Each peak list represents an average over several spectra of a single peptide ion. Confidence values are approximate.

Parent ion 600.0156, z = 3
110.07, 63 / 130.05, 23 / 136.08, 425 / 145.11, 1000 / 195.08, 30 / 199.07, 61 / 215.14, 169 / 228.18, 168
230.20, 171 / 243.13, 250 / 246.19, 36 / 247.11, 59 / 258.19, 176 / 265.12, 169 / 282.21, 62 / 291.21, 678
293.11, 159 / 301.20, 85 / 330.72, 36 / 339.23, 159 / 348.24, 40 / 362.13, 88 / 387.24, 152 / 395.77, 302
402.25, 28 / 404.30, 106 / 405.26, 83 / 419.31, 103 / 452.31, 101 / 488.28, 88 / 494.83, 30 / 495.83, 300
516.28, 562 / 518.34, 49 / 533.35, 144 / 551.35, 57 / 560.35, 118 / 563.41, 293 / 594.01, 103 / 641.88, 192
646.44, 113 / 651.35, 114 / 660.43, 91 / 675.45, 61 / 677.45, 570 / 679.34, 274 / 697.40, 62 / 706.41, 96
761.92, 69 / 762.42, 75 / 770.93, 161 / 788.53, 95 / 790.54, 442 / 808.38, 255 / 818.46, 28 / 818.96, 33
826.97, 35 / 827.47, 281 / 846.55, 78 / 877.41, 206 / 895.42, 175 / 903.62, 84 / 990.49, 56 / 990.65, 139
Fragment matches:
- intact tag, 145.11
- y1, 291.21
- y3, 677.45
- b3, 516.28
- y4, 790.54
- imm. Y, 136.08
- y4^2, 395.77
- y6^2, 495.83
- y2, 563.41
- b4, 679.34
- b5, 808.38
- b6-H2O, 877.41
- y8^2, 641.88
- b1, 258.19
- b6, 895.42
- a1, 230.20
- int(EY-CO), 265.12
- y10^2, 770.93
- y3^2, 339.23
- int(EY), 293.11
- b2, 387.24
- y6, 990.65
- y7^2, 560.35
- a4, 651.35
- parent-H2O^3, 594.01
- y5^2, 452.31
- y9^2, 706.41
- y3-NH3, 660.43
- a3, 488.28
- y5, 903.62
- y10-H2O^2 13C, 762.42
- y10-H2O^2, 761.92
- y9-H2O^2, 697.40
- y2^2, 282.21
- y7-H2O^2, 551.35
- b7-H2O, 990.49
- y3-NH3^2, 330.72
Peptide: [iTRAQ4plex]-IEEYESIINK[iTRAQ4plex]K[iTRAQ4plex]
P(correct): 99%
Mods: an iTRAQ 4-plex tag on the N-terminus, an iTRAQ 4-plex tag on K10 and an iTRAQ 4-plex tag on K11
Monoisotopic mass: 1797.0249 Da
Order taken from the database: none

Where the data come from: Organism(s): Plasmodium falciparum. Tandem mass spectra were obtained by HCD.